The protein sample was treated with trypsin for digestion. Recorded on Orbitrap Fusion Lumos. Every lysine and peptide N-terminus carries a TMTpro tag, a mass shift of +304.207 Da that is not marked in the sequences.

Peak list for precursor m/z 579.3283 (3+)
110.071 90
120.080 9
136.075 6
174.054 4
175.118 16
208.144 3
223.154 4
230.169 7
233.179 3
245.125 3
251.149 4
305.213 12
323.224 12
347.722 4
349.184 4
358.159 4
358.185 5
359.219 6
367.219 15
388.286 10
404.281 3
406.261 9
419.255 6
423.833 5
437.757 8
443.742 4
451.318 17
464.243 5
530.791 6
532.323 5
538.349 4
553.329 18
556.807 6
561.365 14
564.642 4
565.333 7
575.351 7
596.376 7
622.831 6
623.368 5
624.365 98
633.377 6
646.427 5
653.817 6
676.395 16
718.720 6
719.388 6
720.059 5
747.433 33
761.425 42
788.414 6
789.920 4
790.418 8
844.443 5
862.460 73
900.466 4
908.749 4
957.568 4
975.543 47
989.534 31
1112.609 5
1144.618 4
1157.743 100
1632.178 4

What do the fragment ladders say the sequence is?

The precursor at m/z 579.3283 with charge 3+ has a neutral mass of 1734.963 Da.

y ions: C-terminus first, starting mass water plus a proton (19.018):
y1 175.118: +156.100 = R
y? 575.351: +400.233 = an unread stretch
y? 676.395: +101.044 = T
y? 747.433: +71.038 = A
y? 862.460: +115.027 = D
y? 975.543: +113.083 = L/I
y? 1112.609: +137.066 = H
Interval from the last y ion to the full peptide (MH+): 623.36 = possibly R + Y, after taking off the terminal +304.21

b ladder, starting at 1.007 for a proton, read from the N-terminus:
b1 406.261: +405.254 = T with the terminal +304.21
b2 553.329: +147.068 = F
b3 624.365: +71.036 = A
b4 761.425: +137.060 = H
b6 989.534: +228.109 = possibly D + L/I, or E + V, or M + P

Sequence with mass gaps: TFAHLDAT<gap 400.233>R. Any L could be I.

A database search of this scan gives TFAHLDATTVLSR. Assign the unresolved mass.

The gap of 400.233 is TVLS, calculated 400.232.
Whole peptide: calculated 1734.959 Da, measured 1734.963.

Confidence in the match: firm, 99%
Identified fragments: 110.071 -> imm H | 120.080 -> imm F | 175.118 -> y1 | 223.154 -> int(HL-28) | 245.125 -> y2-17 | 251.149 -> int(HL) | 305.213 -> tag ion | 406.261 -> b1 | 437.757 -> b5(2+) | 530.791 -> b7(2+) | 553.329 -> b2 | 556.807 -> y10(2+) | 575.351 -> y5 | 596.376 -> a3 | 622.831 -> b9-18(2+) | 624.365 -> b3 | 676.395 -> y6 | 747.433 -> y7 | 761.425 -> b4 | 844.443 -> y8-18 | 862.460 -> y8 | 975.543 -> y9 | 989.534 -> b6 | 1112.609 -> y10